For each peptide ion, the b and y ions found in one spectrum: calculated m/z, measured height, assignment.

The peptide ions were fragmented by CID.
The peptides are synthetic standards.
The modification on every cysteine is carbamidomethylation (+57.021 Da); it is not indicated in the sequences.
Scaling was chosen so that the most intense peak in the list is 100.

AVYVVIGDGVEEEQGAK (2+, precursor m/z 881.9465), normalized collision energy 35
275.171/4 = y3,
334.176/8 = b3,
403.230/4 = y4,
433.245/20 = b4,
473.727/1 = y9(2+),
532.273/45 = y5,
532.313/45 = b5,
559.752/1 = y11(2+),
616.294/1 = y12(2+),
645.397/34 = b6,
661.315/19 = y6,
665.828/2 = y13(2+),
702.419/16 = b7,
715.362/4 = y14(2+),
790.358/37 = y7,
796.894/9 = y15(2+),
817.445/20 = b8,
846.428/3 = y16(2+),
874.467/1 = b9,
889.426/5 = y8,
946.448/32 = y9,
973.535/27 = b10,
1061.475/31 = y10,
1102.578/13 = b11,
1118.496/100 = y11,
1231.580/51 = y12,
1231.620/51 = b12,
1330.649/18 = y13,
1360.663/9 = b13,
1429.717/3 = y14,
1488.722/11 = b14,
1545.743/2 = b15,
1592.780/1 = y15,
1616.780/11 = b16

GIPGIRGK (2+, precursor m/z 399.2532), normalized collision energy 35
147.113/1 = y1,
171.113/2 = b2,
204.134/1 = y2,
237.163/1 = y4(2+),
265.674/1 = y5(2+),
268.166/1 = b3,
314.200/100 = y6(2+),
325.187/1 = b4,
326.200/1 = b7(2+),
360.235/1 = y3,
370.742/1 = y7(2+),
438.271/1 = b5,
473.319/1 = y4,
530.341/1 = y5,
594.372/1 = b6,
627.394/12 = y6,
651.394/1 = b7

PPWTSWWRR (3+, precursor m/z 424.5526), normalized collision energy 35
166.114/9 = y2(2+),
175.119/3 = y1,
195.113/1 = b2,
259.153/1 = y3(2+),
331.220/1 = y2,
352.193/1 = y4(2+),
381.192/1 = b3,
395.709/2 = y5(2+),
446.233/10 = y6(2+),
482.240/2 = b4,
517.299/1 = y3,
539.273/19 = y7(2+),
549.269/3 = b8(2+),
569.272/2 = b5,
587.799/100 = y8(2+),
703.379/1 = y4,
755.351/1 = b6,
790.411/1 = y5,
891.458/1 = y6,
941.430/1 = b7,
1077.538/1 = y7

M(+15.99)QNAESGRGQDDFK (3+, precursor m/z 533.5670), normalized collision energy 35
276.101/16 = b2,
294.181/55 = y2,
355.161/1 = y6(2+),
390.144/4 = b3,
409.208/8 = y3,
433.212/1 = y7(2+),
445.693/2 = b8(2+),
461.181/5 = b4,
461.723/11 = y8(2+),
474.204/1 = b9(2+),
505.239/47 = y9(2+),
524.235/4 = y4,
538.233/2 = b10(2+),
569.760/12 = y10(2+),
590.224/7 = b5,
595.746/7 = b11(2+),
605.278/34 = y11(2+),
653.260/100 = b12(2+),
662.300/59 = y12(2+),
677.256/1 = b6,
709.315/4 = y6,
726.329/14 = y13(2+),
726.794/14 = b13(2+),
734.277/1 = b7,
890.378/1 = b8,
947.400/1 = b9,
1305.512/1 = b12

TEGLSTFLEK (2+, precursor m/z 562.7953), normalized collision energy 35
231.098/27 = b2,
276.155/2 = y2,
288.119/11 = b3,
389.239/2 = y3,
401.203/15 = b4,
419.239/1 = y7(2+),
447.750/1 = y8(2+),
488.235/2 = b5,
512.271/2 = y9(2+),
536.308/4 = y4,
589.283/1 = b6,
637.356/8 = y5,
724.388/48 = y6,
736.351/1 = b7,
837.472/5 = y7,
849.435/1 = b8,
894.493/100 = y8,
978.478/2 = b9,
1023.536/1 = y9

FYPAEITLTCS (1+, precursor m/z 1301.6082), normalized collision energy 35
367.128/1 = y3,
408.192/1 = b3,
479.229/2 = b4,
480.212/1 = y4,
581.260/10 = y5,
608.271/14 = b5,
694.344/8 = y6,
721.356/43 = b6,
822.403/36 = b7,
823.387/5 = y7,
894.424/1 = y8,
935.487/78 = b8,
991.477/100 = y9,
1036.535/54 = b9,
1154.540/1 = y10,
1196.566/54 = b10

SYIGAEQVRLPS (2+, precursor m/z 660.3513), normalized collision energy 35
203.103/21 = y2,
251.103/8 = b2,
316.187/15 = y3,
350.211/1 = y6(2+),
364.187/5 = b3,
414.732/1 = y7(2+),
421.208/2 = b4,
450.251/1 = y8(2+),
472.288/58 = y4,
478.762/1 = y9(2+),
492.245/6 = b5,
502.762/7 = b9(2+),
535.304/44 = y10(2+),
559.304/13 = b10(2+),
571.356/26 = y5,
607.830/26 = b11(2+),
616.835/1 = y11(2+),
621.288/6 = b6,
699.415/15 = y6,
749.346/12 = b7,
828.457/21 = y7,
848.415/34 = b8,
899.495/7 = y8,
956.516/35 = y9,
1004.516/35 = b9,
1069.600/6 = y10,
1117.600/100 = b10,
1214.653/1 = b11,
1232.663/1 = y11

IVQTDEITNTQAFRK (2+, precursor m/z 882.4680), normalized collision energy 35
303.214/8 = y2,
341.218/9 = b3,
432.738/2 = y7(2+),
442.266/4 = b4,
450.282/12 = y3,
483.262/2 = y8(2+),
521.319/27 = y4,
557.293/9 = b5,
604.325/13 = y10(2+),
649.378/19 = y5,
661.839/6 = y11(2+),
686.336/14 = b6,
712.362/29 = y12(2+),
750.426/32 = y6,
776.392/69 = y13(2+),
799.420/11 = b7,
809.415/7 = b14(2+),
825.926/37 = y14(2+),
864.469/61 = y7,
900.467/4 = b8,
965.516/100 = y8,
1014.510/5 = b9,
1078.600/43 = y9,
1115.558/6 = b10,
1207.643/54 = y10,
1243.616/2 = b11,
1314.654/3 = b12,
1322.670/24 = y11,
1423.718/33 = y12,
1461.722/2 = b13,
1551.776/8 = y13,
1617.823/3 = b14,
1650.845/1 = y14

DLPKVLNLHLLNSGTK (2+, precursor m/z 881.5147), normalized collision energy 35
248.160/1 = y2,
305.182/1 = y3,
326.171/1 = b3,
392.214/3 = y4,
435.246/1 = y8(2+),
447.276/1 = b8(2+),
454.266/2 = b4,
506.257/8 = y5,
515.806/1 = b9(2+),
553.334/8 = b5,
572.348/1 = b10(2+),
605.351/1 = y11(2+),
619.341/10 = y6,
654.885/4 = y12(2+),
666.419/5 = b6,
685.911/3 = b12(2+),
718.933/4 = y13(2+),
729.427/1 = b13(2+),
732.425/12 = y7,
757.938/1 = b14(2+),
767.459/100 = y14(2+),
780.461/2 = b7,
808.462/2 = b15(2+),
824.001/53 = y15(2+),
869.484/18 = y8,
893.545/2 = b8,
982.568/10 = y9,
1030.604/5 = b9,
1096.611/19 = y10,
1143.688/7 = b10,
1209.695/30 = y11,
1256.772/6 = b11,
1308.763/13 = y12,
1370.815/4 = b12,
1436.858/2 = y13,
1457.848/1 = b13,
1514.869/1 = b14,
1533.911/1 = y14,
1615.917/1 = b15

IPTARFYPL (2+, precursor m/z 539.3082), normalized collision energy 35
211.144/4 = b2,
229.155/47 = y2,
270.169/1 = b5(2+),
312.192/2 = b3,
348.197/1 = y5(2+),
383.229/2 = b4,
392.218/3 = y3,
425.235/11 = b7(2+),
434.240/4 = y7(2+),
473.761/31 = b8(2+),
482.766/100 = y8(2+),
539.286/1 = y4,
539.330/1 = b5,
686.398/4 = b6,
695.388/2 = y5,
766.425/3 = y6,
849.462/64 = b7,
867.472/16 = y7,
946.515/3 = b8,
964.525/8 = y8

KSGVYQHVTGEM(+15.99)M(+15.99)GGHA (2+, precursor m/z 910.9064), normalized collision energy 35
284.135/1 = y3,
341.157/1 = y4,
372.224/2 = b4,
411.149/1 = y8(2+),
450.240/1 = b8(2+),
461.673/1 = y9(2+),
488.192/5 = y5,
511.208/1 = y10(2+),
529.275/1 = b10(2+),
535.287/4 = b5,
579.737/1 = y11(2+),
635.228/10 = y6,
663.346/8 = b6,
667.314/1 = b12(2+),
725.298/3 = y13(2+),
740.832/2 = b13(2+),
764.270/3 = y7,
769.342/3 = b14(2+),
774.832/1 = y14(2+),
797.853/1 = b15(2+),
800.405/17 = b7,
803.343/11 = y15(2+),
821.292/28 = y8,
846.859/100 = y16(2+),
866.383/46 = b16(2+),
899.473/27 = b8,
922.339/16 = y9,
1000.521/17 = b9,
1021.408/11 = y10,
1057.542/3 = b10,
1158.467/15 = y11,
1186.585/16 = b11,
1286.525/3 = y12,
1333.620/3 = b12,
1449.589/4 = y13,
1480.656/2 = b13,
1537.677/1 = b14,
1594.699/3 = b15,
1605.678/1 = y15,
1692.710/1 = y16

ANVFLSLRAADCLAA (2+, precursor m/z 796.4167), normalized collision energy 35
274.176/1 = y3,
285.156/1 = b3,
424.208/1 = y8(2+),
432.224/1 = b4,
434.207/2 = y4,
451.266/1 = b8(2+),
480.750/1 = y9(2+),
522.303/1 = b10(2+),
524.266/1 = y10(2+),
545.308/2 = b5,
549.234/4 = y5,
620.271/2 = y6,
632.340/1 = b6,
654.342/1 = y12(2+),
659.832/25 = b12(2+),
691.308/4 = y7,
716.374/48 = b13(2+),
745.424/1 = b7,
751.893/100 = b14(2+),
847.409/4 = y8,
901.525/5 = b8,
960.493/2 = y9,
972.562/4 = b9,
1043.600/18 = b10,
1047.525/3 = y10,
1158.627/7 = b11,
1160.609/1 = y11,
1307.678/1 = y12,
1318.657/4 = b12,
1406.746/1 = y13,
1431.741/1 = b13